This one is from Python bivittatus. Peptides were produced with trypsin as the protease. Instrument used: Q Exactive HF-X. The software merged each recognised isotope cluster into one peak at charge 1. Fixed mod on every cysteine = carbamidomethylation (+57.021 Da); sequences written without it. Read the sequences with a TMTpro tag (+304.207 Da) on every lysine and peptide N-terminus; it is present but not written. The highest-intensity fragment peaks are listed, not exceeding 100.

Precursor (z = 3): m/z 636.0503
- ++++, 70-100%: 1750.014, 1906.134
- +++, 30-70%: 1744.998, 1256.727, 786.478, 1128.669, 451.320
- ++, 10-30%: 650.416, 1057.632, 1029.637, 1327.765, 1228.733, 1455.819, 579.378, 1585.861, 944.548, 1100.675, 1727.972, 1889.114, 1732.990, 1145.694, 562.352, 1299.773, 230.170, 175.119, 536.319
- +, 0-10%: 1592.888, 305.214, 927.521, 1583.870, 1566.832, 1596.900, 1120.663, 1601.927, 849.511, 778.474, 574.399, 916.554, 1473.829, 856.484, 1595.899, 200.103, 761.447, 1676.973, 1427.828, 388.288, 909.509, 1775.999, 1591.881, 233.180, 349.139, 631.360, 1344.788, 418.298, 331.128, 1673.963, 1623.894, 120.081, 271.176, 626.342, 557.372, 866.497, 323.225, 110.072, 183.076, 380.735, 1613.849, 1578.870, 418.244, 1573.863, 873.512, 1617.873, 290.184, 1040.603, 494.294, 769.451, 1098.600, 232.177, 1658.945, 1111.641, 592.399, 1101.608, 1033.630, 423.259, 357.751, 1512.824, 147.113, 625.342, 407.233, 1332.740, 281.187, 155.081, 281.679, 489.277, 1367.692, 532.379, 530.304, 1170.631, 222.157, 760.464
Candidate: LRPDSALAQAQK [0.99]
Chemical formula: C71[13C]14H146N20[15N]4O24
Precursor mass error: -0.1 ppm
Protein match: Mitochondrial import receptor subunit TOM70 (TOMM70, A0A9F2NIE4)
Protein positions: 409-420
Precursor neutral mass: 1905.129 Da
Explained peaks:
1906.134	parent
1256.727	b9
786.478	b4
1128.669	b8
451.320	y1
650.416	y3
1057.632	b7
1029.637	a7
1327.765	b10
1228.733	a9
1455.819	b11
579.378	y2
944.548	b6
1100.675	a8
562.352	y2-NH3
1299.773	a10
305.214	whole tag
927.521	b6-NH3
1120.663	y8
849.511	y5
778.474	y4
574.399	b2
916.554	a6
856.484	b5-NH3
761.447	y4-NH3
1427.828	a11
418.298	b1
557.372	b2-NH3
873.512	b5
1040.603	b7-NH3
769.451	b4-NH3
1111.641	b8-NH3
1033.630	y7
1332.740	y10
281.679	y2-NH3(2+)
760.464	y4-H2O